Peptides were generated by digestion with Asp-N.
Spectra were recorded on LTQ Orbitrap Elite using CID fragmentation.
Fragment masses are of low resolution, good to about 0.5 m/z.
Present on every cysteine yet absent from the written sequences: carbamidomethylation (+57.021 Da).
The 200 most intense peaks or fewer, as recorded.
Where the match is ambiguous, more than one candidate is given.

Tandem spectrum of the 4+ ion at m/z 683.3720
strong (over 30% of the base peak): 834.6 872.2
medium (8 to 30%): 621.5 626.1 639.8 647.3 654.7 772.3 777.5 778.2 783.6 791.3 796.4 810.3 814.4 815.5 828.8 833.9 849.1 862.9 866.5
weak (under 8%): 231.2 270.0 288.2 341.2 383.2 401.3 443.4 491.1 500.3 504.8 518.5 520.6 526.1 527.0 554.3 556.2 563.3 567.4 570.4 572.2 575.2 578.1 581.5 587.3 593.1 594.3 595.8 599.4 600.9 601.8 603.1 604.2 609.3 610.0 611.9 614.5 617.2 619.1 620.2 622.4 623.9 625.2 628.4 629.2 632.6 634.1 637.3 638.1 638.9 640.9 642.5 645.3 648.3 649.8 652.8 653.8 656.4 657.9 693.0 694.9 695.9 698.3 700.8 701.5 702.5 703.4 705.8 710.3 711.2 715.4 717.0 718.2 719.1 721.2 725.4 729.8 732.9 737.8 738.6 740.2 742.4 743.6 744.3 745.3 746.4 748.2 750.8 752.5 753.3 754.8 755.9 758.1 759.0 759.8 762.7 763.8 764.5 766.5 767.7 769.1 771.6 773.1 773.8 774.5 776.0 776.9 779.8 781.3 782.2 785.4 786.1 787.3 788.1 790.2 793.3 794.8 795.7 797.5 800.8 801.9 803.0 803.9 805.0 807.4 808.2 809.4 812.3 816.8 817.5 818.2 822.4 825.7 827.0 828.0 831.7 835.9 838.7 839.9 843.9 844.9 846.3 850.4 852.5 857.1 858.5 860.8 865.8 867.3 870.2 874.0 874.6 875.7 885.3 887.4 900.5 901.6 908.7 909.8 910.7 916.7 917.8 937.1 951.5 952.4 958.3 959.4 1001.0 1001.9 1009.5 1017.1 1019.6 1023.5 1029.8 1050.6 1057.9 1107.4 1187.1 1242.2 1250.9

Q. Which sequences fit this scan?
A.
- DATIVAKDGKVTTYKPNRVPSEEIV (prob. 0.99)

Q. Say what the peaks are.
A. {"639.8": "y17^3", "772.3": "y7", "777.5": "y21^3", "791.3": "b22^3", "796.4": "b15^2 or b8-18", "814.4": "b8", "815.5": "y22^3", "834.6": "b23^3", "849.1": "y23^3", "866.5": "y15^2", "872.2": "b24^3"}

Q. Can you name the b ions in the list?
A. b8, b22, b23 and b24.

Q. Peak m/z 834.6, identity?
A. That's b23^3 at m/z 834.6, in other words the first 23 residues (DATIVAKDGKVTTYKPNRVPSEE), charge 3+.